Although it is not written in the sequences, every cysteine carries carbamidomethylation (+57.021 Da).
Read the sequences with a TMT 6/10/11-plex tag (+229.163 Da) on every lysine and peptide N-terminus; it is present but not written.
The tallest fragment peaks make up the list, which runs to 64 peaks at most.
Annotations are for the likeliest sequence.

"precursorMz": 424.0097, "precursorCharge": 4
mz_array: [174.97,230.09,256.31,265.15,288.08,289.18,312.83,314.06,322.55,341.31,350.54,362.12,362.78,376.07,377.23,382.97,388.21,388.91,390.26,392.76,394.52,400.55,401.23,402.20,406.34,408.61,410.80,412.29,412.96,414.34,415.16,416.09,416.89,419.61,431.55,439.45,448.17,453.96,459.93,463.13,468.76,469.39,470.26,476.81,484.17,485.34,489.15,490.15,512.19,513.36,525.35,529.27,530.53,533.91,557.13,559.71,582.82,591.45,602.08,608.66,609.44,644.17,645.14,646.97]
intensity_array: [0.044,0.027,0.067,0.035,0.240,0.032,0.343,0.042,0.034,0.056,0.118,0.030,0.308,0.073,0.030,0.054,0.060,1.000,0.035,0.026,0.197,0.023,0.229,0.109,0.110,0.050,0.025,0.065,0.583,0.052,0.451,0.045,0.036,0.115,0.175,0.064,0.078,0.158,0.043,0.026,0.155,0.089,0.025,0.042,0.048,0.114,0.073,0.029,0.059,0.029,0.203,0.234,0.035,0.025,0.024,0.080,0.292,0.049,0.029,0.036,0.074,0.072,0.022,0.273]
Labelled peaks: 174.97 (y1), 288.08 (y2), 401.23 (y3), 529.27 (y4), 485.34 (y8^2+), 362.78 (b2^2+), 468.76 (b4^2+), 525.35 (b5^2+), 582.82 (b6^2+), 388.91 (b6^3+), 646.97 (b7^2+), 419.61 (precursor-H2O^4+)
Top candidate: HKPDLDQILR, probability 99%
Modifications: only the fixed ones; Mass error: +0.5 ppm; Protein match: Calpain-15 (Capn15, Q9JLG8); Taxon: Mus musculus

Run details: Organisms in this study: Homo sapiens and Mus musculus. Conditions of this sample: material: hippocampus; tmt channels: Ubqln2 knockout and wild type littermates mixed; method: TMT10-plex SPS-MS3, Orbitrap Fusion; fraction: 12. Digested with trypsin. These are CID spectra. Fragments were measured at unit resolution, so match them within 0.5 m/z.